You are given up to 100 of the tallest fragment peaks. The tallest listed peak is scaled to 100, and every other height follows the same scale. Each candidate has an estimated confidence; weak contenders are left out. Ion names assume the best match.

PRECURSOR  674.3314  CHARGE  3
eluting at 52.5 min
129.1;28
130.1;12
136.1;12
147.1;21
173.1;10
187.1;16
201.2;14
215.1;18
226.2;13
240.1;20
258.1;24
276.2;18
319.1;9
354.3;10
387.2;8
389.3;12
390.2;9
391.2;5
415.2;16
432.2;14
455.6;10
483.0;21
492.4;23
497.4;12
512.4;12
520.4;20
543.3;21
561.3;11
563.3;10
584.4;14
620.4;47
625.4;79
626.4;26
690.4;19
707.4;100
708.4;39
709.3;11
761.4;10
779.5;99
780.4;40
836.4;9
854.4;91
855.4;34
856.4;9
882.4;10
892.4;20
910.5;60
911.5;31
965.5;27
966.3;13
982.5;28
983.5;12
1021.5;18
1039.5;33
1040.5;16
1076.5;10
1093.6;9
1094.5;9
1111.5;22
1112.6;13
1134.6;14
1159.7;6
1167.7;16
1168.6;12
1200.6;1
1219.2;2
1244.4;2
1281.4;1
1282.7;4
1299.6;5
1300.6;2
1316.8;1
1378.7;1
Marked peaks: 707.4 -> y7; 779.5 -> b8; 854.4 -> y8; 625.4 -> b6; 910.5 -> b9; 620.4 -> y6; 780.4 -> b8 isotope; 708.4 -> y7 isotope; 855.4 -> y8 isotope; 1039.5 -> b10; 911.5 -> b9 isotope; 129.1 -> y1-H2O; 982.5 -> y9; 965.5 -> y9-NH3; 626.4 -> b6 isotope; 1111.5 -> y10; 483.0 -> y9-H2O++; 147.1 -> y1; 520.4 -> b10++; 1021.5 -> b10-H2O; 276.2 -> y2; 1040.5 -> b10 isotope; 1167.7 -> b11; 584.4 -> b11++; 226.2 -> b2; 966.3 -> y9-NH3 isotope; 1112.6 -> y10 isotope; 512.4 -> b5; 983.5 -> y9 isotope; 1168.6 -> b11 isotope; 389.3 -> y3; 563.3 -> y5; 761.4 -> b8-H2O; 354.3 -> b3 or y7++; 836.4 -> y8-H2O; 1093.6 -> y10-H2O; 1299.6 -> y12; 1282.7 -> y12-NH3; 1300.6 -> y12 isotope
Sequence: KPQASLPGMEQFSGACLEK (prob. 99%)
Formula: C87H141N23O28S2; Monoisotopic mass: 2019.9758 Da; Mass error: -1.7 ppm; Share of listed intensity explained: 74%; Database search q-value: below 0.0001; From protein: Actin cross-linking family 7 (Macf1, B1ARU4); Position in protein: 3728-3746; Protein's organism: Mus musculus

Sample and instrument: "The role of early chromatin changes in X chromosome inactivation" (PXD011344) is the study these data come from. The analysed material came from Mus musculus. Recorded for this sample: strain: TX1072 female embryonic stem cell line or derived clone; material: embryonic stem cell nuclear extract; extract: anti-FLAG immunoprecipitation, on-bead digest. Proteins were subjected to digestion with trypsin. Note that the data were acquired on Orbitrap Fusion with HCD fragmentation. Expect fragment mass errors of up to 0.5 m/z.